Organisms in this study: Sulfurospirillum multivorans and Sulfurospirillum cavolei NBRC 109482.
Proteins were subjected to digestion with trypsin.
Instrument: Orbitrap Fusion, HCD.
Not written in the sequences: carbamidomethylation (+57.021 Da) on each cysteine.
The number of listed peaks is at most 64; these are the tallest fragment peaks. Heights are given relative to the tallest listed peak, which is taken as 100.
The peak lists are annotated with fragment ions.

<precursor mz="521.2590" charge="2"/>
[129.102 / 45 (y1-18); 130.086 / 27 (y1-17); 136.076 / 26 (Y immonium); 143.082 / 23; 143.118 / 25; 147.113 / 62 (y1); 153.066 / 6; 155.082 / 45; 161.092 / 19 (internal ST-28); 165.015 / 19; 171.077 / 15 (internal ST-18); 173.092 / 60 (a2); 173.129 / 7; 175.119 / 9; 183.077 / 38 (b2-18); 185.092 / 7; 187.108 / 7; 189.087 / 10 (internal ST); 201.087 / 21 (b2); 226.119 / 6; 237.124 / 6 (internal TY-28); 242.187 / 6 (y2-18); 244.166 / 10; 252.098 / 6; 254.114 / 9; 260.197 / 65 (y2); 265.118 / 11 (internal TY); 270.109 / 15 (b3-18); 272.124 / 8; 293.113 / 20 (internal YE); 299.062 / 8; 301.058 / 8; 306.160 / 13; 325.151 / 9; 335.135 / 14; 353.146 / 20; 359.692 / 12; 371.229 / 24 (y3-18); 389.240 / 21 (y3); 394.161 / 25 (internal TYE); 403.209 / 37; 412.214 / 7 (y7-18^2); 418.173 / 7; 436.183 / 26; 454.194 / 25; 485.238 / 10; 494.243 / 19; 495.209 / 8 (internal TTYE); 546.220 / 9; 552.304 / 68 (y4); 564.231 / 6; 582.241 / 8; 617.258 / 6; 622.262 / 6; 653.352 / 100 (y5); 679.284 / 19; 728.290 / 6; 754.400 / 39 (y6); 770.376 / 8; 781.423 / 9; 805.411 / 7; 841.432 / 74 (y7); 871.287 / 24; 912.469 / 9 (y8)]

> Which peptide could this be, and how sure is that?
{"EASTTYEIK": "confident"}

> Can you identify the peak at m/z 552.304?
The signal at m/z 552.304 corresponds to y4, namely the last 4 residues (YEIK), charge 1+.

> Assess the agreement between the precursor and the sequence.
The computed m/z is 521.2586; the error is therefore +0.8 ppm.